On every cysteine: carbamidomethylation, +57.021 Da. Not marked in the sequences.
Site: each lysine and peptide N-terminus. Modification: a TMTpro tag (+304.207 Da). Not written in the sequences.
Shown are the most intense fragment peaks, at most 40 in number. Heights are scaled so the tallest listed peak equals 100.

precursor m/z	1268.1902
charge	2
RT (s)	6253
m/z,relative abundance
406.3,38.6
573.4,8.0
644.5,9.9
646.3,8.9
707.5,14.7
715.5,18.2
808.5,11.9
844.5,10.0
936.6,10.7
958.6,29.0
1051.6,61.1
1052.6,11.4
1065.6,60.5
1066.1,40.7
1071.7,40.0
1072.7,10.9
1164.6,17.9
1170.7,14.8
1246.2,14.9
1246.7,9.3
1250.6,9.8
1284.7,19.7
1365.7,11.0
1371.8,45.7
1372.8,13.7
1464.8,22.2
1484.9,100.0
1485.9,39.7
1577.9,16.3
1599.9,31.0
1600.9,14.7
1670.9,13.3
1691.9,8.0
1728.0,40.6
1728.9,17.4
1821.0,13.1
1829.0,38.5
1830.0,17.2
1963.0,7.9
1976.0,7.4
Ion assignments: 573.4 y5; 644.5 y6 +A; 715.5 y7 +A; 844.5 y8 +E; 958.6 y9 +N; 1071.7 y10 +L; 1170.7 y11 +V; 1284.7 y12 +N; 1371.8 y13 +S; 1484.9 y14 +L; 1599.9 y15 +D; 1670.9 y16 +A; 1728.0 y17 +G; 1829.0 y18 +T; 1976.0 y19 +F; 1065.6 y21(2+) +PG; 406.3 b1 +T; 707.5 b4 +PGF; 808.5 b5 +T; 936.6 b7 +GA; 1051.6 b8 +D; 1164.6 b9 +L; 1365.7 b11 +SN; 1464.8 b12 +V; 1577.9 b13 +L; 1691.9 b14 +N; 1821.0 b15 +E; 1963.0 b17 +AA; 1052.6 b8 isotope; 1072.7 y10 isotope; 1372.8 y13 isotope; 1485.9 y14 isotope; 1600.9 y15 isotope; 1728.9 y17 isotope; 1830.0 y18 isotope
First choice: TPGFTGADLSNVLNEAALLTAR
Chance of being right: 99%
Modifications: only the fixed ones | Monoisotopic mass: 2534.3665 Da | Precursor error: -0.3 ppm | Matched intensity: 91% | Order not shown by the fragments: P2-G3, L18-R22

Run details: Sample origin: Streptomyces formicae. Conditions of this sample: material: whole-cell biomass; medium: SFM agar; time: 5 days growth. The peptides result from digestion with trypsin. Instrument: Orbitrap Eclipse, CID. Fragment tolerance: 0.5 m/z.